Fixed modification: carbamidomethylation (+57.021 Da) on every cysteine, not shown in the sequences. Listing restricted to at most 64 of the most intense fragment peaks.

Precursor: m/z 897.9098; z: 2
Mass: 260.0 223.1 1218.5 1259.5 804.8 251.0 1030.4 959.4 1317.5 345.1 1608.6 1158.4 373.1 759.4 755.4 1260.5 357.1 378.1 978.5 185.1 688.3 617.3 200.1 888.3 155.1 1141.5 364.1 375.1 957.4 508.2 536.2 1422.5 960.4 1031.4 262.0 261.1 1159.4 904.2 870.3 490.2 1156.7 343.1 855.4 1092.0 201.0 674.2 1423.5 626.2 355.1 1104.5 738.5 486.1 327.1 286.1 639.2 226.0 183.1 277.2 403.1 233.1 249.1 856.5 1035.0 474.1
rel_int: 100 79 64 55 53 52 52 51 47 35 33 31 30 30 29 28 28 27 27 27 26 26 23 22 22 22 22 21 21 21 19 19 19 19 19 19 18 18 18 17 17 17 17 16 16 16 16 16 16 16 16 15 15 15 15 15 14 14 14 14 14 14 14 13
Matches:
* SGDLYTQAAEAAMEAMK[Label:13C(6)15N(2)], high
Modified residues: a heavy SILAC label on K17 | Elemental formula: C68[13C]6H119N17[15N]2O28S2 | Calculated mass: 1793.8055 Da | Precursor mass error: -0.3 ppm | Matched intensity: 46% | Bond coverage: 14 of 16 | Protein's organism: Homo sapiens | Measured neutral mass: 1793.805 Da
Labelled peaks: 155.1 is y1, 260.0 is b3, 286.1 is y2, 345.1 is a4, 355.1 is b4-H2O, 357.1 is y3, 373.1 is b4, 486.1 is y4, 508.2 is a5, 536.2 is b5, 617.3 is y5, 688.3 is y6, 759.4 is y7, 870.3 is y8-H2O, 888.3 is y8, 959.4 is y9, 960.4 is y9 M+1, 1030.4 is y10, 1031.4 is y10 M+1, 1141.5 is y11-NH3, 1158.4 is y11, 1159.4 is y11 M+1, 1259.5 is y12, 1260.5 is y12 M+1, 1422.5 is y13, 1423.5 is y13 M+1

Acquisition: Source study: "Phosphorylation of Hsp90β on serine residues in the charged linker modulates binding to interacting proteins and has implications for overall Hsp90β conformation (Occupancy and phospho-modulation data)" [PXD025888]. Sample from Homo sapiens. The instrument was Orbitrap Fusion. Fragments were measured at unit resolution, so match them within 0.5 m/z.